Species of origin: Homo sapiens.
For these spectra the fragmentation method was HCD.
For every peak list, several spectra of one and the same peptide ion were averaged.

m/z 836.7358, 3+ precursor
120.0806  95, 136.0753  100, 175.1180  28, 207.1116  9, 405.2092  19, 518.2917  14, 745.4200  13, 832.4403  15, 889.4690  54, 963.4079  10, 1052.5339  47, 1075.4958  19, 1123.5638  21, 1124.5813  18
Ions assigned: 120.0806 [imm F] | 136.0753 [imm Y] | 175.1180 [y1] | 405.2092 [y3] | 518.2917 [y4] | 745.4200 [y6] | 832.4403 [y7] | 889.4690 [y8] | 1052.5339 [y9] | 1075.4958 [b10] | 1123.5638 [y10] | 1124.5813 [y10 M+1]
Best hit: VTGPDEESFLYFAYGSNLLTER
Confidence: highly likely, 90%
Modified residues: none
Theoretical neutral mass: 2507.1856 Da
Share of listed intensity explained: 96%
Cleavages seen: 9 of 21
Order taken from the database: V1-L10, Y11-F12, N17-L18, T20-E21